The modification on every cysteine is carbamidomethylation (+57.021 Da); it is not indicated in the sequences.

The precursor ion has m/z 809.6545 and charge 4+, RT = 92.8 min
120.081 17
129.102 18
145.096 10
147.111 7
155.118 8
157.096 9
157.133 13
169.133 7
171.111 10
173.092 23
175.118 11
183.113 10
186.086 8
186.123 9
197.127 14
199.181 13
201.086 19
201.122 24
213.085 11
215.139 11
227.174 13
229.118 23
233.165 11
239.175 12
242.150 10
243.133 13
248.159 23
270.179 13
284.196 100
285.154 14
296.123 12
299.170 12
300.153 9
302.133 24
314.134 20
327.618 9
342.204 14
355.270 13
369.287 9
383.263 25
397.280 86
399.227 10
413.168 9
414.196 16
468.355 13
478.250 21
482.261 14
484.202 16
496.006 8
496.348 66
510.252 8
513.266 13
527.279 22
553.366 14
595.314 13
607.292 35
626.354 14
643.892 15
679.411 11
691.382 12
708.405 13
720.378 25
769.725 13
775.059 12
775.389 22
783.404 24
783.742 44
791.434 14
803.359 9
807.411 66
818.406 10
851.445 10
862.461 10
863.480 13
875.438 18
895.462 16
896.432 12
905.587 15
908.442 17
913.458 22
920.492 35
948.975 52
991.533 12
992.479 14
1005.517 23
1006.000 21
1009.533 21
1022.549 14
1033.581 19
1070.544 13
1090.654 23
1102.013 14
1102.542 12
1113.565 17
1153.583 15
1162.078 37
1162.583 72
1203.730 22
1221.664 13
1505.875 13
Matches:
1. LDIANVEGTPSEIFNDTEKELLSIETETK | 0.99
Error: -4.4 ppm
Backbone bonds with an ion: 18 of 28
Stretches of unproven order: L1-D2, A4-N5, E7-T9, S11-E12, D16-E20, T26-E27
Assigned peaks: {"120.081": "F immonium", "129.102": "y1-H2O", "147.111": "y1", "201.122": "a2", "229.118": "b2", "248.159": "y2", "285.154": "int. ANV", "296.123": "int. PSE-H2O", "299.170": "int. IAN", "300.153": "int. DIA", "314.134": "int. PSE", "342.204": "b3", "414.196": "int. DIAN", "478.250": "y4", "510.252": "b5-NH3", "527.279": "b5", "607.292": "y5", "626.354": "b6", "720.378": "y6", "775.059": "y20+++", "775.389": "y20+++ 13C", "807.411": "y7", "818.406": "y14++", "875.438": "y15++", "895.462": "b9-H2O", "896.432": "b9-NH3", "913.458": "b9", "920.492": "y8", "948.975": "y16++", "1005.517": "y17++", "1033.581": "y9", "1102.013": "b20++", "1113.565": "y19++", "1153.583": "y20-NH3++", "1162.078": "y20++", "1162.583": "y20++ 13C"}

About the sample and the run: Source organism: Methanococcus maripaludis. Sample details: material: Strep-Tactin affinity-purified protein complexes. Proteins were cut into peptides with trypsin. Data acquired on Orbitrap Fusion Lumos.